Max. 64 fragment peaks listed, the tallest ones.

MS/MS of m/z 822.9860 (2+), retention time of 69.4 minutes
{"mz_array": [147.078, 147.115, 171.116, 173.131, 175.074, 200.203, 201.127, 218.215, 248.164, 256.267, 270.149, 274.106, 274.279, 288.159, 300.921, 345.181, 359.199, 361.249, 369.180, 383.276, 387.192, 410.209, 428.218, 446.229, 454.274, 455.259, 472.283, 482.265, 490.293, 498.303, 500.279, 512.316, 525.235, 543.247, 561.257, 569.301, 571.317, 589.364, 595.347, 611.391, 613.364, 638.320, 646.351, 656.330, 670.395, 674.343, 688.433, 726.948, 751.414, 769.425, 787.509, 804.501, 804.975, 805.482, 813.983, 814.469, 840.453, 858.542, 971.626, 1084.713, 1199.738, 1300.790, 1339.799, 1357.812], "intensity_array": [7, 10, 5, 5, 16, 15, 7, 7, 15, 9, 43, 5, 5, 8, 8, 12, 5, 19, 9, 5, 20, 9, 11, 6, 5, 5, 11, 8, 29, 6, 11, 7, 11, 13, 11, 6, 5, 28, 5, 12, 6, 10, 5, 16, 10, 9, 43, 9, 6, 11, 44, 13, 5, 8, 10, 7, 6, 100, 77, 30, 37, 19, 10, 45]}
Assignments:
147.12  y1 +K
248.16  y2 +T
361.25  y3 +L
490.29  y4 +E
589.36  y5 +V
688.43  y6 +V
787.51  y7 +V
858.54  y8 +A
971.63  y9 +L
1084.71  y10 +L
1199.74  y11 +D
1300.79  y12 +T
1357.81  y13 +G
175.07  b2 +SS
288.16  b3 +L
345.18  b4 +G
446.23  b5 +T
561.26  b6 +D
674.34  b7 +L
472.28  y4-H2O
1339.80  y13-H2O
726.95  y14-H2O²⁺
270.15  b3-H2O
428.22  b5-H2O
543.25  b6-H2O
656.33  b7-H2O
769.43  b8-H2O
840.45  b9-H2O
147.08  a2
646.35  a7
813.98  precursor-H2O²⁺
814.47  precursor-NH3²⁺
171.12  internal LG
173.13  internal SL-CO
201.13  internal SL
274.11  internal GTD
359.20  internal SLGT
387.19  internal LGTD
ID: SSLGTDLLAVVVELTK
Probability: 0.99
Modified residues: none
Precursor mass error: +13.9 ppm

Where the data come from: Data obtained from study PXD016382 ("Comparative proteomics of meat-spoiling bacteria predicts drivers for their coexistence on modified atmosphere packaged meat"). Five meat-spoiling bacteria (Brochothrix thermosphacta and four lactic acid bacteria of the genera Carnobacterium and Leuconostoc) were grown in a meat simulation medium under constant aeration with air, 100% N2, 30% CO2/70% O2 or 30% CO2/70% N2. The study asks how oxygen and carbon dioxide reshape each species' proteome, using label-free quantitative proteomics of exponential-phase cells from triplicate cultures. Conditions of this sample: material: bacterial cells; medium: meat simulation medium; time: exponential growth phase. Proteins were subjected to digestion with trypsin. Recorded with HCD fragmentation (instrument: Q Exactive HF-X).